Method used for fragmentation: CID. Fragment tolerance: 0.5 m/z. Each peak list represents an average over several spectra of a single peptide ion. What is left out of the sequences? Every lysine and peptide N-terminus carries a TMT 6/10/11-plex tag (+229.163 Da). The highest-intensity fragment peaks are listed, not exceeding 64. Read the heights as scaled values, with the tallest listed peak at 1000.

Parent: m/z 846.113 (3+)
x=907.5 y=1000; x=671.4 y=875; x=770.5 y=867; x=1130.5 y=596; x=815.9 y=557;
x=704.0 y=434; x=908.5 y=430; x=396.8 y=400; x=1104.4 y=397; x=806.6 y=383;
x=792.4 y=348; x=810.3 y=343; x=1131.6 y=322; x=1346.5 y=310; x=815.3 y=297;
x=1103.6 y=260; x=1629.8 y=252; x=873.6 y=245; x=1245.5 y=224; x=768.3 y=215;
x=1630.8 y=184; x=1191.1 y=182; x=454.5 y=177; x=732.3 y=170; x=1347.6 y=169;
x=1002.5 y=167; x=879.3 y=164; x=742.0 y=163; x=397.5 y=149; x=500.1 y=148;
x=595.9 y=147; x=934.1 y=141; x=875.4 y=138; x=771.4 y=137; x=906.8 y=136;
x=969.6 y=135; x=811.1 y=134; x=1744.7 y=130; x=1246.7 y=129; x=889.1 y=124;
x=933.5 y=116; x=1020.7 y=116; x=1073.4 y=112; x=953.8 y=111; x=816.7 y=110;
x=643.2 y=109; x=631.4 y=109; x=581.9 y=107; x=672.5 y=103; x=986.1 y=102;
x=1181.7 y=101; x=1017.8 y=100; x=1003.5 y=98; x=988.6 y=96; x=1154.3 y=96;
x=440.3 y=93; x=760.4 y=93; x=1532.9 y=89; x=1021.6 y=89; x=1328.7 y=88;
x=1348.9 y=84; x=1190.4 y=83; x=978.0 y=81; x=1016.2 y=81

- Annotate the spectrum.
  631.4 y5 | 760.4 y6 | 873.6 y7 | 1002.5 y8 | 1073.4 y9 | 1130.5 y10 | 1245.5 y11 | 1346.5 y12 | 1532.9 y13 | 1629.8 y14 | 815.9 y14(2+) | 933.5 y16(2+) | 671.4 b4 | 770.5 b5 | 907.5 b6 | 454.5 b6(2+) | 595.9 b8(2+) | 704.0 b10(2+) | 768.3 b12(2+) | 889.1 b14(2+) | 953.8 b15(2+) | 1181.7 b19(2+) | 806.6 y14-H2O(2+) | 732.3 b11(2+) or y19(3+) | 672.5 b4 isotope | 771.4 b5 isotope | 908.5 b6 isotope | 1003.5 y8 isotope | 1131.6 y10 isotope | 1246.7 y11 isotope | 1347.6 y12 isotope | 1630.8 y14 isotope

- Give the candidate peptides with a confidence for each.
  LQAEVHPWTDGAELEETLLR (high)

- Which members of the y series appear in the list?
  y5, y6, y7, y8, y9, y10, y11, y12, y13, y14 and y16.

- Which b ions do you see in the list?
  b4, b5, b6, b8, b10, b12, b14, b15 and b19.

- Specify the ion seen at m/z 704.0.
  m/z: 704.0 | Ion: b10(2+) | Description: the first 10 residues (LQAEVHPWTD), charge 2+